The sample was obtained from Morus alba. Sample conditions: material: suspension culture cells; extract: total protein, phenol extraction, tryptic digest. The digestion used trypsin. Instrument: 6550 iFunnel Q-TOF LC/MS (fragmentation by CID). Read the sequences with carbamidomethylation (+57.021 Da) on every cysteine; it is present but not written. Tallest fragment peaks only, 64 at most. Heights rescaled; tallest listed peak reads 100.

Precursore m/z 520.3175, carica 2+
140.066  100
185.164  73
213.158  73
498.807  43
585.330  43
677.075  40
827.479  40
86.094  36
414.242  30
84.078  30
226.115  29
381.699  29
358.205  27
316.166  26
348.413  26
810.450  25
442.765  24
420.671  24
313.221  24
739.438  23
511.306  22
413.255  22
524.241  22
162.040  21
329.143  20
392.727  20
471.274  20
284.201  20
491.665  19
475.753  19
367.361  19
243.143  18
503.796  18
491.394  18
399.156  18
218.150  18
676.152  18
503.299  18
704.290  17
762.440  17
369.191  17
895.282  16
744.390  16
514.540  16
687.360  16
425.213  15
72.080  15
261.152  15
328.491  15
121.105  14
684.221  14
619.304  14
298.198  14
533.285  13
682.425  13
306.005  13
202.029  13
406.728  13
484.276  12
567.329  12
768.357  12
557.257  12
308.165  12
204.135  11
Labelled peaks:
  204.135 y2
  261.152 y3
  358.205 y4
  585.330 y7
  827.479 y9
  414.242 y9^2
  213.158 b2
  284.201 b3
  682.425 b7
  243.143 y3-18
  810.450 y9-17
  762.440 b8-17
  185.164 a2
  511.306 prec-18^2
  72.080 imm. V
  86.094 imm. L/I
Match: VIAK[Carbamyl]GGLPGGK
Match confidence: fairly confident, 90%
Other candidates: none in contention
PTMs: carbamylation on K4 | Chemical formula: C46H82N14O13 | Explained intensity: 32% | Bonds covered: 6 of 10 | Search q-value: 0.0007 | Source protein: 3-phosphoshikimate 1-carboxyvinyltransferase (L484_025581, W9RXC5) | Position in protein: 241-251 | Neutral mass: 1038.620 Da